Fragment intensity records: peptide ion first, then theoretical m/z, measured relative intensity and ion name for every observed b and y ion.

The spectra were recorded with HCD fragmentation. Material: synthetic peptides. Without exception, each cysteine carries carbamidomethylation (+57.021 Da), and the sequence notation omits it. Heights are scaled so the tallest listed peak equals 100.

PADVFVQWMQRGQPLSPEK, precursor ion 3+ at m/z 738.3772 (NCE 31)
peak 147.113 / 21 = y1
peak 169.097 / 41 = b2
peak 187.108 / 4 = y3 2+
peak 276.155 / 7 = y2
peak 284.124 / 100 = b3
peak 373.208 / 75 = y3
peak 383.193 / 40 = b4
peak 460.240 / 32 = y4
peak 530.261 / 20 = b5
peak 570.312 / 3 = y10 2+
peak 573.324 / 2 = y5
peak 629.329 / 6 = b6
peak 635.832 / 7 = y11 2+
peak 670.377 / 33 = y6
peak 679.837 / 2 = b11 2+
peak 728.872 / 15 = y12 2+
peak 757.388 / 4 = b7
peak 772.377 / 7 = b13 2+
peak 792.901 / 25 = y13 2+
peak 798.436 / 1 = y7
peak 842.435 / 35 = y14 2+
peak 855.457 / 4 = y8
peak 877.446 / 1 = b15 2+
peak 915.970 / 53 = y15 2+
peak 965.504 / 16 = y16 2+
peak 1011.558 / 2 = y9
peak 1023.017 / 38 = y17 2+
peak 1058.536 / 34 = y18 2+
peak 1139.617 / 2 = y10
peak 1270.657 / 3 = y11
peak 1358.667 / 1 = b11
peak 1456.737 / 3 = y12
peak 1543.747 / 2 = b13
peak 1584.795 / 2 = y13

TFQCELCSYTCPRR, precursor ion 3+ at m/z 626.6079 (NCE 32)
peak 175.119 / 7 = y1
peak 249.123 / 12 = b2
peak 377.182 / 4 = b3
peak 426.711 / 3 = y6 2+
peak 428.273 / 1 = y3
peak 470.227 / 10 = y7 2+
peak 550.242 / 26 = y8 2+
peak 606.784 / 29 = y9 2+
peak 671.306 / 31 = y10 2+
peak 751.321 / 96 = y11 2+
peak 815.350 / 100 = y12 2+
peak 888.884 / 10 = y13 2+

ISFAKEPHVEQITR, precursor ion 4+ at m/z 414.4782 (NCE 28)
peak 175.119 / 10 = y1
peak 201.123 / 10 = b2
peak 276.167 / 37 = y2
peak 348.192 / 1 = b3
peak 373.214 / 2 = y6 2+
peak 389.251 / 20 = y3
peak 412.895 / 2 = y10 3+
peak 419.229 / 1 = b4
peak 436.574 / 9 = y11 3+
peak 441.743 / 23 = y7 2+
peak 455.743 / 8 = b8 2+
peak 485.597 / 22 = y12 3+
peak 490.270 / 72 = y8 2+
peak 494.265 / 1 = b13 3+
peak 505.277 / 2 = b9 2+
peak 514.607 / 100 = y13 3+
peak 517.309 / 16 = y4
peak 554.791 / 7 = y9 2+
peak 569.798 / 9 = b10 2+
peak 618.838 / 20 = y10 2+
peak 633.828 / 9 = b11 2+
peak 646.352 / 40 = y5
peak 654.357 / 63 = y11 2+
peak 676.366 / 2 = b6
peak 727.891 / 2 = y12 2+
peak 745.420 / 22 = y6
peak 773.419 / 1 = b7
peak 882.479 / 3 = y7
peak 910.478 / 2 = b8
peak 979.532 / 13 = y8
peak 1108.575 / 1 = y9

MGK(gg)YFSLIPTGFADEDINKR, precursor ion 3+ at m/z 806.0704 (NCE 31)
peak 175.119 / 6 = y1
peak 303.214 / 1 = y2
peak 387.709 / 2 = y6 2+
peak 417.257 / 3 = y3
peak 431.207 / 24 = b3
peak 445.222 / 3 = y7 2+
peak 471.231 / 2 = b7 2+
peak 480.741 / 4 = y8 2+
peak 530.341 / 8 = y4
peak 554.275 / 3 = y9 2+
peak 582.786 / 9 = y10 2+
peak 594.270 / 10 = b4
peak 633.310 / 8 = y11 2+
peak 645.368 / 6 = y5
peak 681.836 / 100 = y12 2+
peak 738.378 / 12 = y13 2+
peak 741.339 / 7 = b5
peak 764.387 / 1 = b13 2+
peak 774.410 / 11 = y6
peak 794.920 / 2 = y14 2+
peak 828.371 / 5 = b6
peak 838.436 / 6 = y15 2+
peak 889.437 / 14 = y7
peak 911.970 / 8 = y16 2+
peak 941.455 / 21 = b7
peak 960.474 / 19 = y8
peak 993.502 / 5 = y17 2+
peak 1054.539 / 16 = b8
peak 1107.543 / 6 = y9
peak 1164.564 / 14 = y10
peak 1265.612 / 8 = y11
peak 1362.665 / 43 = y12

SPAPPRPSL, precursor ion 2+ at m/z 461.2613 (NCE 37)
peak 185.092 / 46 = b2
peak 256.129 / 11 = b3
peak 285.174 / 2 = y5 2+
peak 316.187 / 5 = y3
peak 333.700 / 31 = y6 2+
peak 472.288 / 6 = y4
peak 569.341 / 55 = y5
peak 666.393 / 100 = y6
peak 737.430 / 46 = y7
peak 834.483 / 3 = y8

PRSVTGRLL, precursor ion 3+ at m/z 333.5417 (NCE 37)
peak 127.584 / 8 = b2 2+
peak 132.102 / 5 = y1
peak 171.100 / 12 = b3 2+
peak 245.186 / 12 = y2
peak 254.161 / 100 = b2
peak 280.182 / 1 = y5 2+
peak 341.193 / 54 = b3
peak 377.720 / 4 = b7 2+
peak 401.287 / 6 = y3
peak 440.262 / 13 = b4
peak 451.283 / 3 = y8 2+
peak 458.309 / 77 = y4
peak 559.356 / 55 = y5
peak 598.331 / 2 = b6
peak 658.425 / 1 = y6
peak 745.457 / 2 = y7

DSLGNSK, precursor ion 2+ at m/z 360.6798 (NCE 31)
peak 147.113 / 23 = y1
peak 203.066 / 17 = b2
peak 234.145 / 43 = y2
peak 259.650 / 3 = y5 2+
peak 348.188 / 11 = y3
peak 405.209 / 100 = y4
peak 518.293 / 44 = y5
peak 605.325 / 5 = y6

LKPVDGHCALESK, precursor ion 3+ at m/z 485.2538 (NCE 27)
peak 147.113 / 3 = y1
peak 234.145 / 10 = y2
peak 242.186 / 9 = b2
peak 363.187 / 1 = y3
peak 451.213 / 3 = y8 2+
peak 508.727 / 5 = y9 2+
peak 547.309 / 2 = y5
peak 558.261 / 6 = y10 2+
peak 606.788 / 100 = y11 2+
peak 610.808 / 1 = b11 2+
peak 707.339 / 3 = y6
peak 901.420 / 3 = y8
peak 1016.447 / 10 = y9
peak 1115.515 / 2 = y10

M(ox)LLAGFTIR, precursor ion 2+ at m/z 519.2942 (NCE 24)
peak 175.119 / 3 = y1
peak 261.127 / 66 = b2
peak 288.203 / 2 = y2
peak 374.211 / 59 = b3
peak 389.251 / 5 = y3
peak 445.248 / 12 = b4
peak 502.269 / 2 = b5
peak 536.319 / 7 = y4
peak 593.341 / 50 = y5
peak 649.338 / 1 = b6
peak 664.378 / 100 = y6
peak 777.462 / 83 = y7
peak 890.546 / 6 = y8

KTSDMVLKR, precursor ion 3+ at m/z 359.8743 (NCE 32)
peak 175.119 / 100 = y1
peak 303.214 / 35 = y2
peak 323.707 / 6 = y5 2+
peak 381.221 / 6 = y6 2+
peak 416.298 / 88 = y3
peak 424.737 / 8 = y7 2+
peak 432.209 / 18 = b4
peak 475.260 / 4 = y8 2+
peak 515.366 / 46 = y4
peak 563.249 / 4 = b5
peak 646.407 / 25 = y5
peak 761.434 / 27 = y6
peak 848.466 / 12 = y7

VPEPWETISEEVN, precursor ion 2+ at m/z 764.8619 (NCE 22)
peak 133.061 / 53 = y1
peak 232.129 / 32 = y2
peak 326.171 / 5 = b3
peak 361.172 / 6 = y3
peak 577.246 / 11 = y5
peak 609.303 / 4 = b5
peak 690.330 / 5 = y6
peak 738.346 / 11 = b6
peak 791.378 / 3 = y7
peak 839.393 / 5 = b7
peak 952.477 / 41 = b8
peak 1039.510 / 10 = b9
peak 1168.552 / 30 = b10
peak 1297.595 / 100 = b11
peak 1396.663 / 30 = b12

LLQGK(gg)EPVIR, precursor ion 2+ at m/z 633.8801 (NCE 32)
peak 175.119 / 15 = y1
peak 227.175 / 17 = b2
peak 288.203 / 6 = y2
peak 355.234 / 7 = b3
peak 387.271 / 2 = y3
peak 484.324 / 50 = y4
peak 520.796 / 7 = y8 2+
peak 577.338 / 15 = y9 2+
peak 613.367 / 30 = y5
peak 654.393 / 2 = b5
peak 783.436 / 3 = b6
peak 855.505 / 14 = y6
peak 912.526 / 100 = y7
peak 1040.585 / 54 = y8
peak 1153.669 / 4 = y9

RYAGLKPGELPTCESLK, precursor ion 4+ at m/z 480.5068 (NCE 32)
peak 147.113 / 26 = y1
peak 260.197 / 8 = y2
peak 318.655 / 3 = y5 2+
peak 320.172 / 5 = b2
peak 347.229 / 17 = y3
peak 391.209 / 8 = b3
peak 393.735 / 5 = b7 2+
peak 417.705 / 49 = y7 2+
peak 422.245 / 9 = b8 2+
peak 428.575 / 3 = b12 3+
peak 448.230 / 26 = b4
peak 486.767 / 75 = b9 2+
peak 543.309 / 66 = b10 2+
peak 561.314 / 100 = b5
peak 636.302 / 35 = y5
peak 642.359 / 3 = b12 2+
peak 689.409 / 45 = b6
peak 737.350 / 35 = y6
peak 800.424 / 2 = y15 2+
peak 834.403 / 30 = y7
peak 1085.610 / 1 = b10